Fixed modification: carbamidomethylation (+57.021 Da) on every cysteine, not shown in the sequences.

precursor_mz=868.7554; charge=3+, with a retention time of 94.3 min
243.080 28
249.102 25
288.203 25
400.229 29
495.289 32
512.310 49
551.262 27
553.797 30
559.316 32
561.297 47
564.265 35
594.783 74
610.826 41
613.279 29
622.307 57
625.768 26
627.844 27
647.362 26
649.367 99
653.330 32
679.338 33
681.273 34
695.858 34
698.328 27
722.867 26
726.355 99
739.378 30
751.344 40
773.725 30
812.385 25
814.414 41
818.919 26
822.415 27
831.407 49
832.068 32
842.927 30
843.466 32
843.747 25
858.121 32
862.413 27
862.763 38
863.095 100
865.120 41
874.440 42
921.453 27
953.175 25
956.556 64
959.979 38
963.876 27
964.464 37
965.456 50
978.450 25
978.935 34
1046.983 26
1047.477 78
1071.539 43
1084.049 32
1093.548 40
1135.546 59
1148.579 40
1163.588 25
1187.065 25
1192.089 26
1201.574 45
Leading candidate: IGDLLHTLQDFYSHSNWIEMGK
Probability correct: 90%
Could also be: -
Modified residues: none
Chemical formula: C118H174N30O35S
Theoretical neutral mass: 2603.2479 Da
Precursor error: -1.3 ppm
Explained intensity: 25%
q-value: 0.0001
Measured neutral mass: 2603.244 Da
Order not fixed by the main ion series: I1-L5, T7-D10, F11-Y12, S15-N16, W17-E19, M20-K22
Marked peaks:
ion	m/z
parent-NH3+++	863.10
b(6)	649.37
y(10)++	594.78
b(19)++	1135.55
b(5)	512.31
parent-H2O+++	862.76
y(8)	964.46
b(10)++	553.80
b(16)++	921.45
y(9)++	551.26
y(17)++	1046.98
b(14)-NH3++	812.39
y(16)++	978.45

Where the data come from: Organism(s): Adineta vaga. Sample conditions: material: whole animal soluble protein extract. Digested with trypsin. Instrument of acquisition: timsTOF Pro.